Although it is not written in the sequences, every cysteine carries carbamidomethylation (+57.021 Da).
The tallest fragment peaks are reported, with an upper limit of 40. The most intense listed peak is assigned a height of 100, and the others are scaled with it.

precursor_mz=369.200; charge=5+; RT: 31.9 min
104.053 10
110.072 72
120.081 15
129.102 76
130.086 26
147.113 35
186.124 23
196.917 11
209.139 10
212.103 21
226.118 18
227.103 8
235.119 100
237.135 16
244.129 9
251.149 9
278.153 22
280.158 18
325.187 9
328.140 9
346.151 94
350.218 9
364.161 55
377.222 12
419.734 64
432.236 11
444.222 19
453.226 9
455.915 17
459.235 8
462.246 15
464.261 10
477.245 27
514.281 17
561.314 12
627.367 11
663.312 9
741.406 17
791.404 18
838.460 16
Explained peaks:
* 104.053 = imm M
* 110.072 = imm H
* 129.102 = y1-H2O+
* 130.086 = y1-NH3+
* 147.113 = y1+
* 209.139 = int. HV-CO
* 212.103 = int. PN
* 227.103 = int. PE
* 235.119 = b2+
* 237.135 = int. HV
* 244.129 = int. DK
* 251.149 = int. LH
* 278.153 = y2+
* 280.158 = y7+++
* 325.187 = int. PNL
* 346.151 = b3-H2O+
* 350.218 = int. LHV
* 364.161 = b3+
* 377.222 = y3+
* 419.734 = y7++
* 432.236 = y11+++
* 444.222 = b8-H2O++
* 453.226 = b8++
* 455.915 = y12+++
* 459.235 = b4-H2O+
* 462.246 = int. PNLH
* 464.261 = int. NLHV
* 477.245 = b4+
* 514.281 = y4+
* 561.314 = int. PNLHV
* 627.367 = y5+
* 663.312 = b6+
* 741.406 = y6+
* 791.404 = b7+
* 838.460 = y7+
Best match: HPELADKNVPNLHVMK, high, 99%
Theoretical neutral mass: 1840.9618 Da | Bonds covered: 14 of 15 | Order taken from the database: H1-P2

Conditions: The sample material stems from Homo sapiens. Sample details: strain: HEK293T; medium: DMEM with 10% fetal calf serum and 2 mM glutamine; method: Q Exactive, HCD, label-free. Enzymatic digestion was performed using trypsin. Which fragmentation method? HCD.